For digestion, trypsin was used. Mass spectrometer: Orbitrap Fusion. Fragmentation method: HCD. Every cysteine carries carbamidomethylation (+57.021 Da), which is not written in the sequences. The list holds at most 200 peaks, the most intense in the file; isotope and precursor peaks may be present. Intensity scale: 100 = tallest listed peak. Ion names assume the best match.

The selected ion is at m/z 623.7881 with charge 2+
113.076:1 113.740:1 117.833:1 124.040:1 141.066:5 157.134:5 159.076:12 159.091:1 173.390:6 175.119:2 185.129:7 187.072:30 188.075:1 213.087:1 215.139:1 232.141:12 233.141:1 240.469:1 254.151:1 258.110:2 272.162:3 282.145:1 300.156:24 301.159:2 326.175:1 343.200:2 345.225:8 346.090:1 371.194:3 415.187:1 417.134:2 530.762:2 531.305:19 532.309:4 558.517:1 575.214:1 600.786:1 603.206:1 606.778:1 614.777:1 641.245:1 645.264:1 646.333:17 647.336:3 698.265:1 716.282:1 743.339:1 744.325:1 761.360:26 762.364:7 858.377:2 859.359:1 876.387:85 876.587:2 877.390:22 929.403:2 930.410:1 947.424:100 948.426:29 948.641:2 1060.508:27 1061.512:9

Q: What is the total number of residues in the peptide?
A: 11 amino acid residues.

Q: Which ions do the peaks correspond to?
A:
157.13 internal LA-CO
159.08 a2
159.09 imm(W)
175.12 y1
185.13 internal LA
187.07 b2
188.08 b2 M+1
232.14 y2
272.16 a3
282.15 b3-H2O
300.16 b3
301.16 b3 M+1
343.20 a4
345.23 y3
346.09 internal DDD
371.19 b4
530.76 y9++
531.31 y4
532.31 y4 M+1
646.33 y5
647.34 y5 M+1
698.27 b7-H2O
716.28 b7
761.36 y6
762.36 y6 M+1
858.38 y7-H2O
859.36 y7-NH3
876.39 y7
877.39 y7 M+1
947.42 y8
948.43 y8 M+1
1060.51 y9
1061.51 y9 M+1

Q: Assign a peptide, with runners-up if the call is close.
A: GELADDDWLGR (confident)

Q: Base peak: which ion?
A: The ion y8 accounts for m/z 947.424: the last 8 residues (ADDDWLGR), charge 1+.

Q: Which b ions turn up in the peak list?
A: b2, b3, b4 and b7.

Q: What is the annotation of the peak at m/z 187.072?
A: m/z 187.072 is due to b2, that is, the first 2 residues (GE), charge 1+.